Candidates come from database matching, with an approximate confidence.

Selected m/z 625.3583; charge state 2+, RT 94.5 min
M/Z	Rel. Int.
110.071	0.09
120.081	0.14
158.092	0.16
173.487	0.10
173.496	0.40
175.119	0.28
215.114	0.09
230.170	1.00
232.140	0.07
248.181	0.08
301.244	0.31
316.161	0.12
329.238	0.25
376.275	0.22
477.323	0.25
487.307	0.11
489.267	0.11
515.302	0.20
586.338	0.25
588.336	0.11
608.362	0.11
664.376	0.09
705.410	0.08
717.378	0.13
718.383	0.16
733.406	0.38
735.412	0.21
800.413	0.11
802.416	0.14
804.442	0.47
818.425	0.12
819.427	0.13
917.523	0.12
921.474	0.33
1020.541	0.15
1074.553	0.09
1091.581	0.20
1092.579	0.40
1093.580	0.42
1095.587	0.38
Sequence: [TMT6plex]-VGEAFALTGR (prob. 99%)
Modified residues: a TMT 6/10/11-plex tag on the N-terminus; Theoretical neutral mass: 1248.7029 Da; Mass error: -0.7 ppm; Share of listed intensity explained: 56%; Bonds covered: 8 of 9; Neutral mass: 1248.702 Da; Order taken from the database: G2-E3
Fragment matches:
* 175.119 = y1
* 232.140 = y2
* 664.376 = y6
* 735.412 = y7
* 921.474 = y9
* 329.238 = b1
* 515.302 = b3
* 586.338 = b4
* 733.406 = b5
* 804.442 = b6
* 917.523 = b7
* 158.092 = y1-NH3
* 215.114 = y2-NH3
* 316.161 = y3-NH3
* 718.383 = y7-NH3
* 301.244 = a1
* 487.307 = a3
* 705.410 = a5
* 120.081 = imm(F)
* 230.170 = tag ion

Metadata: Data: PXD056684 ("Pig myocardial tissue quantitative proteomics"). Organism of origin: Sus scrofa domesticus. Sample conditions: strain: Large White; material: myocardial tissue. Digest: trypsin. Spectra from Orbitrap Fusion, fragmentation method HCD.